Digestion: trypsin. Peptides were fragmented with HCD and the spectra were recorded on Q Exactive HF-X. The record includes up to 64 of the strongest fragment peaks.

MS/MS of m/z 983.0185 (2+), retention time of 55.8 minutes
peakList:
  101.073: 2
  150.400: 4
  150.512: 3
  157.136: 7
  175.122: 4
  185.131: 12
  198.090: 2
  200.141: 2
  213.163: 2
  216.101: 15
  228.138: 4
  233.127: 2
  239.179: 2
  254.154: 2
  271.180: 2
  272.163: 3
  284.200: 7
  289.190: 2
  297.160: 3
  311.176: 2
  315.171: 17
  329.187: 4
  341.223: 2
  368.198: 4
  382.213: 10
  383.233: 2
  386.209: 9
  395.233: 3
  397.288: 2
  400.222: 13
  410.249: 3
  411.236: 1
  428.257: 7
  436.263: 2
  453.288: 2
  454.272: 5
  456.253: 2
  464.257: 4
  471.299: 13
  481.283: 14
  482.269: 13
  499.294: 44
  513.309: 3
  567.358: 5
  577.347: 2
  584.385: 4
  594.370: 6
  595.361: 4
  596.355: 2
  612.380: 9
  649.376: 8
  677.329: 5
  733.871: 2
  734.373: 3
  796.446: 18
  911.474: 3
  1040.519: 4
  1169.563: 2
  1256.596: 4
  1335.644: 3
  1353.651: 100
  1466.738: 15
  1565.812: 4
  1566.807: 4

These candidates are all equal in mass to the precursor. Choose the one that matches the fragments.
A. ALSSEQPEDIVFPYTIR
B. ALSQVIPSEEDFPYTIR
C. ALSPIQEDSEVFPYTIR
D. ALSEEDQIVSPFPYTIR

Candidate B. b and y ion matches: 6 for A, 15 for B, 6 for C and 6 for D.

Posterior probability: 99%
Fragment assignments: 175.12 y_1; 649.38 y_5; 796.45 y_6; 911.47 y_7; 1040.52 y_8; 1256.60 y_10; 1353.65 y_11; 677.33 y_11^2; 1466.74 y_12; 733.87 y_12^2; 1565.81 y_13; 185.13 b_2; 272.16 b_3; 400.22 b_4; 499.29 b_5; 612.38 b_6; 271.18 y_2-NH3; 1335.64 y_11-H2O; 254.15 b_3-H2O; 382.21 b_4-H2O; 481.28 b_5-H2O; 482.27 b_5-NH3; 594.37 b_6-H2O; 157.14 a_2; 471.30 a_5; 584.39 a_6; 198.09 int. SQ-H2O; 200.14 int. QV-CO; 213.16 int. VI; 216.10 int. SQ; 228.14 int. QV; 297.16 int. SQV-H2O; 311.18 int. LSQ-H2O; 315.17 int. SQV; 329.19 int. LSQ; 341.22 int. QVI; 428.26 int. LSQV; 101.07 imm(Q); 734.37 y_12^2 isotope; 1566.81 y_13 isotope